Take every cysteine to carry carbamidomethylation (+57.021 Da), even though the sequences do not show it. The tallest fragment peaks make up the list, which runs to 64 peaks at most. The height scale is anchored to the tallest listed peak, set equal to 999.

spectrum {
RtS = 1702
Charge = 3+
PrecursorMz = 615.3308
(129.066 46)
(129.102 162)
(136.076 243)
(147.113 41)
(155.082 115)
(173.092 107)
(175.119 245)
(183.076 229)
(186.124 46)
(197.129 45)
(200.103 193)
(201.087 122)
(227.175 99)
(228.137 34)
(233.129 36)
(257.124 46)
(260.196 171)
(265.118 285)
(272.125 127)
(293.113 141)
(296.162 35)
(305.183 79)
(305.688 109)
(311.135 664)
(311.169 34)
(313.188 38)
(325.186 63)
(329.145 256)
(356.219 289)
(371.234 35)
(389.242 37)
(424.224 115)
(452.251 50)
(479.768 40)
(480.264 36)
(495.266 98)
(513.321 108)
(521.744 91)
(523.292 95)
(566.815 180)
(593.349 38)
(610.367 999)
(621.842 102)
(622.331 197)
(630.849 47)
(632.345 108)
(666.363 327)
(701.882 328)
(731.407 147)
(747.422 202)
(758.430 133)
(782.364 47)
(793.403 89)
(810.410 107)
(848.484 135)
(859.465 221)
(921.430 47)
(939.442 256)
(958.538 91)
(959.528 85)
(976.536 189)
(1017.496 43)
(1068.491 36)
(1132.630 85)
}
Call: EAQLAAQGVQTHPPAAVR
Posterior probability: 99%
Mods: none
Bonds covered: 12 of 17
Source protein: Serine/threonine-protein phosphatase PGAM5, mitochondrial (TGGT1_222910, A0A125YIL9)
Protein positions: 260-277
Precursor neutral mass: 1842.971 Da
Order taken from the database: E1-A2, G8-V9, P14-V17
Fragment annotation: [(610.367, "y6"), (311.135, "b3-H2O"), (701.882, "y14++"), (666.363, "y13++"), (329.145, "b3"), (175.119, "y1"), (183.076, "b2-H2O"), (747.422, "y7"), (622.331, "y12-NH3++"), (200.103, "internal-AQ"), (976.536, "y9"), (566.815, "y11++"), (848.484, "y8"), (758.430, "y15++"), (201.087, "b2"), (424.224, "b4-H2O"), (305.688, "y6++"), (513.321, "y5"), (173.092, "a2"), (621.842, "y12-H2O++"), (958.538, "y9-H2O"), (1132.630, "y11"), (630.849, "y12++"), (257.124, "internal-AQG"), (479.768, "y9-H2O++"), (593.349, "y6-NH3"), (313.188, "internal-AQL"), (480.264, "y9-NH3++"), (228.137, "internal-VQ")]
Another precursor seems to contribute: YEEGTEAFTGK, 2+, precursor 616.28. Ions: y1 147.113, b2 293.113, y3 305.183, y4 452.251, y5 523.292, y9 939.442, y10 1068.491

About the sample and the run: Sample origin: Toxoplasma gondii GT1. Digested with trypsin. The mass spectrometer was Q Exactive Plus.